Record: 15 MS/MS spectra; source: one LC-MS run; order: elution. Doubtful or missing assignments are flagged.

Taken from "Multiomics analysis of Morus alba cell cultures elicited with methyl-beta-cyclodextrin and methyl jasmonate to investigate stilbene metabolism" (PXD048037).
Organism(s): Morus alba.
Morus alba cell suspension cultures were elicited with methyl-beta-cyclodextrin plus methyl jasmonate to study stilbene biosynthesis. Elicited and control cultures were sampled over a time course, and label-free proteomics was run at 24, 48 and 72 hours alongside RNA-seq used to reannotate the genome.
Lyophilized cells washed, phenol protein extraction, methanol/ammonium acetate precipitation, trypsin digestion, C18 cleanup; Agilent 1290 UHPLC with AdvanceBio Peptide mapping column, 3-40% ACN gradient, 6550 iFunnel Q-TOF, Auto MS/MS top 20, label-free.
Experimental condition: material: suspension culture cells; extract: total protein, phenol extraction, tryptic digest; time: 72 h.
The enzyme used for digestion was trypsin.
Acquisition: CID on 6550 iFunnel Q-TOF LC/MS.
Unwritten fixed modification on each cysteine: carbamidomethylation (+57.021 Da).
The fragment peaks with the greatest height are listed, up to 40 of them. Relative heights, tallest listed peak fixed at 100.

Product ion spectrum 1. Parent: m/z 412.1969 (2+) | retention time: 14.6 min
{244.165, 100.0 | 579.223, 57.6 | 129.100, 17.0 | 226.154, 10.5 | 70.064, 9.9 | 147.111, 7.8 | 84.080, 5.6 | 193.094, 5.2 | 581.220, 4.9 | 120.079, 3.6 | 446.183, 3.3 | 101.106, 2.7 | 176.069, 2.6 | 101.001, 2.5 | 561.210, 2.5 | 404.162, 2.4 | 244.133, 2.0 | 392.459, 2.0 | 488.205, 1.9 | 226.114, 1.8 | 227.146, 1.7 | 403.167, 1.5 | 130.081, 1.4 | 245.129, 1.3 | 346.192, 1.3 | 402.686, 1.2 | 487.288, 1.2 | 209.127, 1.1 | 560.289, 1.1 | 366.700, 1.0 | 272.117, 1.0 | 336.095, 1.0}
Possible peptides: unknown

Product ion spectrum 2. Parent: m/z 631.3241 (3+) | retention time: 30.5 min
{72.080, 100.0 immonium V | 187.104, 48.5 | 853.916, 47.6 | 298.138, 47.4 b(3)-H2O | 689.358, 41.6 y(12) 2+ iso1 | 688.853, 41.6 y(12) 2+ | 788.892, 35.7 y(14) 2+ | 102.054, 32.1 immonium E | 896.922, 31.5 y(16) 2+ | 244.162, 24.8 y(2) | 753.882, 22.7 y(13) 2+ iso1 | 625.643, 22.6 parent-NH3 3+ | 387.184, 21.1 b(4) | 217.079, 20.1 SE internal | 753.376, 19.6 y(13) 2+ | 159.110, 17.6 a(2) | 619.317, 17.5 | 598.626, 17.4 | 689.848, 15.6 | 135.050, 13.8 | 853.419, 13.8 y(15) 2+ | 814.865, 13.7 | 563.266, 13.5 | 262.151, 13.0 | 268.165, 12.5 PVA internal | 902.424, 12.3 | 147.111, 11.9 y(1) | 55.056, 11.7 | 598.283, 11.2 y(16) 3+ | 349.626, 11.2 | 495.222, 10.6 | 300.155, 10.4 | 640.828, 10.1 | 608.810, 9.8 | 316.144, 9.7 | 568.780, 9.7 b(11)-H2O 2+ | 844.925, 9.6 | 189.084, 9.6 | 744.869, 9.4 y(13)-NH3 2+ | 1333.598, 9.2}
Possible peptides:
  VSEAQ(+0.98)PVAAYHHVEEPK - 0.55

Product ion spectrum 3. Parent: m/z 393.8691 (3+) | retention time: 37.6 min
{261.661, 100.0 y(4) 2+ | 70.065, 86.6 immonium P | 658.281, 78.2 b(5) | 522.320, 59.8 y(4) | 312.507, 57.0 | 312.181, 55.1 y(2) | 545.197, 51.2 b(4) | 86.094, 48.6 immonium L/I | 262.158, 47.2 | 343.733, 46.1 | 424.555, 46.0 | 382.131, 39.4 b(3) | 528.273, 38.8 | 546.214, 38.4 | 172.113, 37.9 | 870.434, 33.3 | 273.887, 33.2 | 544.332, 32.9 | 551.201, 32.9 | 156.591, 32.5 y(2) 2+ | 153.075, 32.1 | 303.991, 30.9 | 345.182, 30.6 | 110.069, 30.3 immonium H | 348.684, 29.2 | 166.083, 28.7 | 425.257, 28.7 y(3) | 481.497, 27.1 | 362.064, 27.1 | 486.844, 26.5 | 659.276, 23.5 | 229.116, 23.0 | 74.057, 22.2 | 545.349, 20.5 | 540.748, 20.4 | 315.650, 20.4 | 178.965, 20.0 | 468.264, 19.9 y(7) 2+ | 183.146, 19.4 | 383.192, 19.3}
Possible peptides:
  (+27.99)-TDHYLPIHR - 0.65
  T(+27.99)DHYLPIHR - 0.20

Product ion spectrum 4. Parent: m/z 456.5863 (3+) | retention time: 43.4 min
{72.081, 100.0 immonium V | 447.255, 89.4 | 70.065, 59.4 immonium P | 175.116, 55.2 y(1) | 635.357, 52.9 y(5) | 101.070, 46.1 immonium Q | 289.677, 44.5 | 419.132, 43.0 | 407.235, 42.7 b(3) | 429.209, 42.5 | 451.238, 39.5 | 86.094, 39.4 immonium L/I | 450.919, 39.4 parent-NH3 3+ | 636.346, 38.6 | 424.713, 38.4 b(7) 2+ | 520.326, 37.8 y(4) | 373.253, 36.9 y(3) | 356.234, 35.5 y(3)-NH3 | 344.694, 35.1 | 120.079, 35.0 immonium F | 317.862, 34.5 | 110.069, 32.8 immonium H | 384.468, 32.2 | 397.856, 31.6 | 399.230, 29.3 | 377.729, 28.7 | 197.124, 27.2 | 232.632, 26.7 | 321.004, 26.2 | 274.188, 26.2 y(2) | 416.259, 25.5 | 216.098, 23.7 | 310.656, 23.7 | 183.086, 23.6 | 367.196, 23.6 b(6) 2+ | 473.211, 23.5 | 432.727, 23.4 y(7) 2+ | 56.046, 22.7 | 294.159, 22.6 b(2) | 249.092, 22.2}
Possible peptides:
  (+27.99)-HKIPTQDFVVR - 0.85

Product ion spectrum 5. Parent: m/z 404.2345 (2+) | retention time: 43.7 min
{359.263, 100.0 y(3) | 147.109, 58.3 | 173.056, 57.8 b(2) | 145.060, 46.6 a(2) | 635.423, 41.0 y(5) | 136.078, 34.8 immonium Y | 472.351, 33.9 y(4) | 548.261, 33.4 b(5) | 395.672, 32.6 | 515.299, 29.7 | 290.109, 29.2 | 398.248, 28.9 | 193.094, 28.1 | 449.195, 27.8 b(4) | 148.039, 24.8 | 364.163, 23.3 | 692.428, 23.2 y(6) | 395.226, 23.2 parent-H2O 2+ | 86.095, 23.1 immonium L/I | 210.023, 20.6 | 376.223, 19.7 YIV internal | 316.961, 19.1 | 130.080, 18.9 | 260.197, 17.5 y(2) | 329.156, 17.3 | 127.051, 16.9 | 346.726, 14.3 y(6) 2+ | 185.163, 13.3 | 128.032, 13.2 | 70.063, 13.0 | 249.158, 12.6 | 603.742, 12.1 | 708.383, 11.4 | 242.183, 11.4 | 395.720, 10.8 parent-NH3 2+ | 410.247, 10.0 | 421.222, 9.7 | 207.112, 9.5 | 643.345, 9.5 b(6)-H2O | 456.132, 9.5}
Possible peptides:
  N(+0.98)GYIVIK - 0.95

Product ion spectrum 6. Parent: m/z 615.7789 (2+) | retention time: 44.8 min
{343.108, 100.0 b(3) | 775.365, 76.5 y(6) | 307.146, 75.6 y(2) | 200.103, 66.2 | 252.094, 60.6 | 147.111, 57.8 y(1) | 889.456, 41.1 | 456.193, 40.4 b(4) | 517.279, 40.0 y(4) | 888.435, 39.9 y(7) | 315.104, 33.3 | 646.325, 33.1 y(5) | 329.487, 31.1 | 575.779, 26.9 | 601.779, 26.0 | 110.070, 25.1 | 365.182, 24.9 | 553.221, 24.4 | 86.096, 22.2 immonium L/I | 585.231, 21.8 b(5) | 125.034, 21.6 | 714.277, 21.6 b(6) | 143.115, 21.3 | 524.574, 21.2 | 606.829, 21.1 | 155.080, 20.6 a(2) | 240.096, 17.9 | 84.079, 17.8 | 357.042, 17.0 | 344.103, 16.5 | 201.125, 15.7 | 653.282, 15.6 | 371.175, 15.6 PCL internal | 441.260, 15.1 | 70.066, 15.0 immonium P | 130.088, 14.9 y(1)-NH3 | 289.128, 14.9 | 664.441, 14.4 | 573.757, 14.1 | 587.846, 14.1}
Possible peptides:
  (+27.99)-GPCLEEPICK - 0.90

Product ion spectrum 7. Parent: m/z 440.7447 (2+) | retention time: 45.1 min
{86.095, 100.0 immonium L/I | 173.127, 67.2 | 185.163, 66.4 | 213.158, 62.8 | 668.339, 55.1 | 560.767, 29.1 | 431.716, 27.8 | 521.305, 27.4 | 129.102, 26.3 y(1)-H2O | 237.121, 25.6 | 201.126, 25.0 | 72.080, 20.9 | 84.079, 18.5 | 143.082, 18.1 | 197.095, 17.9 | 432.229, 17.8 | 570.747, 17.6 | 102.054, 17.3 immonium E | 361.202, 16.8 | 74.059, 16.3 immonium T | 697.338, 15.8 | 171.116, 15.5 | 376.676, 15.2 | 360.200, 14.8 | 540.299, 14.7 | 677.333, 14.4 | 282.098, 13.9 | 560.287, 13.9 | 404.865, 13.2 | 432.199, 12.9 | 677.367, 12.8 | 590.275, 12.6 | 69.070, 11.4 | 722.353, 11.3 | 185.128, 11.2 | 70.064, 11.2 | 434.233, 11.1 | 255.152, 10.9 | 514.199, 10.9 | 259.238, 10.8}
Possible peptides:
  MITEISGK isolated at M+2 - 0.50

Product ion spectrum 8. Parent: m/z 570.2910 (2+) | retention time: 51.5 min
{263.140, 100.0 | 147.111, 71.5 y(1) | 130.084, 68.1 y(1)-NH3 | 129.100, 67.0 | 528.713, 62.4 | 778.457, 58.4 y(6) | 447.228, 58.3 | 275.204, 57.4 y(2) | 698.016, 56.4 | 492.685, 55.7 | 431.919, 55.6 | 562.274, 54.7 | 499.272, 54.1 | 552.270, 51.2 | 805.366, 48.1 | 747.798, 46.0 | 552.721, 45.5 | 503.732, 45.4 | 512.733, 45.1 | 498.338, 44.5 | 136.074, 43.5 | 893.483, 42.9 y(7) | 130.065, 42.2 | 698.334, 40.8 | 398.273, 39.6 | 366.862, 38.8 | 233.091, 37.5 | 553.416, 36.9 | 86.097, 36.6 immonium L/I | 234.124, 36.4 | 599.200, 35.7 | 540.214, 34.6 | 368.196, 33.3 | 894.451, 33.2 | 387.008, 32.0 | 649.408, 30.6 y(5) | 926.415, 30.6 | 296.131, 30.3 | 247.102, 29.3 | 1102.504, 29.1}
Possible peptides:
  (+27.99)-FADENFIKK - 0.85

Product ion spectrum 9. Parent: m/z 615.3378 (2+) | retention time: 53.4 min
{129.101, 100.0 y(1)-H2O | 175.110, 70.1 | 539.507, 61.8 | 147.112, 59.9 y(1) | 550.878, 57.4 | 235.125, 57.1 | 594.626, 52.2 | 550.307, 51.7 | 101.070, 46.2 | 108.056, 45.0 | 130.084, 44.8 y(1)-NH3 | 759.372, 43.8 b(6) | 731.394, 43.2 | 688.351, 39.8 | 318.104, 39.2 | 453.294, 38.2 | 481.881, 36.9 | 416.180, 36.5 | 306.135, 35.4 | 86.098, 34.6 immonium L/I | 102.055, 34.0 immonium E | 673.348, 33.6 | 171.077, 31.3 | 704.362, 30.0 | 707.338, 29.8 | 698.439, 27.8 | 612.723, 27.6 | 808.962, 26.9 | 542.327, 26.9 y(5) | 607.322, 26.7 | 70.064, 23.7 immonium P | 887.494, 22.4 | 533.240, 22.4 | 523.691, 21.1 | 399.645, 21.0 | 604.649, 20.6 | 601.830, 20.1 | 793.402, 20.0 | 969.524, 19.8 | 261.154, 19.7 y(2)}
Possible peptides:
  (+27.99)-RFELNAPLNK - 0.30

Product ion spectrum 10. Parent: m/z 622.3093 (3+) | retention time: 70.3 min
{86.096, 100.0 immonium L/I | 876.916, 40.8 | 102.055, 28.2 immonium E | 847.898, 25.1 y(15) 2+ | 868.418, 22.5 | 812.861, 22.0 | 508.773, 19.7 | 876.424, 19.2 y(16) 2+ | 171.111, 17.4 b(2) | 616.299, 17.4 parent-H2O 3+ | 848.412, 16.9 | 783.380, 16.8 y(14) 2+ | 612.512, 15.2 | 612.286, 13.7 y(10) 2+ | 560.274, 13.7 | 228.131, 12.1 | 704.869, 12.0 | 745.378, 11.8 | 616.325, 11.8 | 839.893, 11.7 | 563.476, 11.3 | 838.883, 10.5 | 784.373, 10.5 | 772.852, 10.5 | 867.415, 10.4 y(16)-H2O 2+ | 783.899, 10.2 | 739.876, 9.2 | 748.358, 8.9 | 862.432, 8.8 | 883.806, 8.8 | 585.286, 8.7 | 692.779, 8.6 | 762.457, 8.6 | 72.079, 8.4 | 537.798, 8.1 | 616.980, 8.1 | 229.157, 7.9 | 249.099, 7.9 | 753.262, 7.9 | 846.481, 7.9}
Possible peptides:
  LGESAAIEALKEWGQPK + a calcium ion in place of two protons (+37.947 Da) (site open) - 0.20
  LGESAAIEAIKEWGQPK with a calcium ion in place of two protons (+37.947 Da); the site is not settled - 0.20

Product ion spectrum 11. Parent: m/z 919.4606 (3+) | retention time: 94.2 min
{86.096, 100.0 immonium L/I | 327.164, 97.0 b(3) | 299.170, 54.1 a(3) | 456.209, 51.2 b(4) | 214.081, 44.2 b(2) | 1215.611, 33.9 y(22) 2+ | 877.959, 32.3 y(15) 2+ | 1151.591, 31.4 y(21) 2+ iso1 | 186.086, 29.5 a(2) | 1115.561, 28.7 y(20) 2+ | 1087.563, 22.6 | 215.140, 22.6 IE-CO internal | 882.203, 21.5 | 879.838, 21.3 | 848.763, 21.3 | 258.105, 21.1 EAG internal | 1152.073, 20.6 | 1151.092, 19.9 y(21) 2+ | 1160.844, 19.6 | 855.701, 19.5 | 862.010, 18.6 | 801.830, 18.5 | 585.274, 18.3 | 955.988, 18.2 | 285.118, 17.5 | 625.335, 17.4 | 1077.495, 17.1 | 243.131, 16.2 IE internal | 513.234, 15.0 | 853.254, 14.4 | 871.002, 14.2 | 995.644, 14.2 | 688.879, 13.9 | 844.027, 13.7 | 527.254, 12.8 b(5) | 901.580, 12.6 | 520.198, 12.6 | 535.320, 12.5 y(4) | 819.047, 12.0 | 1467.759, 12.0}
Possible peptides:
  (+27.99)-NAIEAGFDGVEIHAAHGYLIDQFLK - 0.40

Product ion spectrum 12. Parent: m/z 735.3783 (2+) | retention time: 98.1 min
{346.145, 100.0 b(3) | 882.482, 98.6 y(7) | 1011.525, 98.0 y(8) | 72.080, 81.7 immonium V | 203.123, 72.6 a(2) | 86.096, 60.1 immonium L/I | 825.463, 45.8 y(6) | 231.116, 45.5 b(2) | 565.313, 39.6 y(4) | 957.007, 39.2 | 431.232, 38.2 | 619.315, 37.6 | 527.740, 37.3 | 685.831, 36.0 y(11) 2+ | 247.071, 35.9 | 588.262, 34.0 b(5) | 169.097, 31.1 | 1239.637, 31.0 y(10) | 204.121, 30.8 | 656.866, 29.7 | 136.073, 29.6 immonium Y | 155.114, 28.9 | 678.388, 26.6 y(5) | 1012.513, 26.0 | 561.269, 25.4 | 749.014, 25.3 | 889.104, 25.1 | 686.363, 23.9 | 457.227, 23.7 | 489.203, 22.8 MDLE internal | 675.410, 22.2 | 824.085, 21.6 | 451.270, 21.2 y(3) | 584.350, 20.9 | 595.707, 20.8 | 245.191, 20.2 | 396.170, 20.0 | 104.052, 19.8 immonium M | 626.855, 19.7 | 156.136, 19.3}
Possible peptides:
  VMDLEGFLNYIR - 0.75

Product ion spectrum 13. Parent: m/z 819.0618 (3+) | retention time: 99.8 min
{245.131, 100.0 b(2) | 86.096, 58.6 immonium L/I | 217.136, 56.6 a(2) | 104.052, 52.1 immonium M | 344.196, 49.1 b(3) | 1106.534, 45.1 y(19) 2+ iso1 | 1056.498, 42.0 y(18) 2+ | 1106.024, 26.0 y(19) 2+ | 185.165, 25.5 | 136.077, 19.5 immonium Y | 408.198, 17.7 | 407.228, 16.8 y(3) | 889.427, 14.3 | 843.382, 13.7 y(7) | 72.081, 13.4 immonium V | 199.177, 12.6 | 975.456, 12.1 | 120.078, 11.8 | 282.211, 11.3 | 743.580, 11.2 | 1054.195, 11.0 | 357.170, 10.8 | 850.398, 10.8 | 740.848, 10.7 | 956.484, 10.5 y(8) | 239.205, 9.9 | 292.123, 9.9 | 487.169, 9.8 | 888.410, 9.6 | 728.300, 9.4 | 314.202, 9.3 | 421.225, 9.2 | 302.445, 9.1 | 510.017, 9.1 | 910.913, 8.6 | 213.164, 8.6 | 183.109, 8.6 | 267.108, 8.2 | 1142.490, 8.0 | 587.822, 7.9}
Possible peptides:
  MLVYQDLLSGDELLSDSFPYK, carrying a sodium ion in place of a proton (+21.982 Da) at an undetermined site - 0.40

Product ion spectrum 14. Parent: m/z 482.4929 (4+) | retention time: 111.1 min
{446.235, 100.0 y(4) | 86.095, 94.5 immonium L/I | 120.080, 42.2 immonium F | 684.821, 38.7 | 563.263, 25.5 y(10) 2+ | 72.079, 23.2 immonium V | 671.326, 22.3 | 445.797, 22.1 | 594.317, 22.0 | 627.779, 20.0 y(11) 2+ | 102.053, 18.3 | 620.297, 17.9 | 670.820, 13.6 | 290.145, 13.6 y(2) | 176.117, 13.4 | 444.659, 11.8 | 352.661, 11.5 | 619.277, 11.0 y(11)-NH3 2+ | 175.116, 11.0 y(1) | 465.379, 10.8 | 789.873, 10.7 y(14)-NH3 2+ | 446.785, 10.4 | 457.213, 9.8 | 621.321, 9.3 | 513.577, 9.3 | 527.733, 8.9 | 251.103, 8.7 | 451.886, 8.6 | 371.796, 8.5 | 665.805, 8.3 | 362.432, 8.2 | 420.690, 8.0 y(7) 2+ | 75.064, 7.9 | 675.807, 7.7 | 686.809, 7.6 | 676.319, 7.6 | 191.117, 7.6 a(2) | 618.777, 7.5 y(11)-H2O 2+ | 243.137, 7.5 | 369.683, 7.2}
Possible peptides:
  FALEIVEAITNEIGVDR with a potassium ion in place of a proton (+37.956 Da); the site is not settled - 0.35

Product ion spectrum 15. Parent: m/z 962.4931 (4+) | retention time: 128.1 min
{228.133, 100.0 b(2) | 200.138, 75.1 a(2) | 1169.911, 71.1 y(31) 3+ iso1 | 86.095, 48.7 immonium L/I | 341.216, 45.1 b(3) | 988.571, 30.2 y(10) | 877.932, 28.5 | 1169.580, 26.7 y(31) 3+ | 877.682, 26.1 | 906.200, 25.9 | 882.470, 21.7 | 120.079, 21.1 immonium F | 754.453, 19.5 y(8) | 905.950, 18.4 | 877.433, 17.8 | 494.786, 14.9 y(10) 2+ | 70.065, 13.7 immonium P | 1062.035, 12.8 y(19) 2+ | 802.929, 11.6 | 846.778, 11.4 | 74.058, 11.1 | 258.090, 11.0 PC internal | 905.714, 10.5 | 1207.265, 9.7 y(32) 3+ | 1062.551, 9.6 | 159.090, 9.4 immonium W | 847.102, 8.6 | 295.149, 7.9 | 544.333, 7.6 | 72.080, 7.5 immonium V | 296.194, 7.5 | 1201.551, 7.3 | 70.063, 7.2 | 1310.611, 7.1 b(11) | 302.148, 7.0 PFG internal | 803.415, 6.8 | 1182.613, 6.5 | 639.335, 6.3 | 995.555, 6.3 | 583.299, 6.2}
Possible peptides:
  NILPCLEEAFTPFGISDWNSLFWVPHPGGAAILR, carrying a sodium ion in place of a proton (+21.982 Da) at an undetermined site - 0.40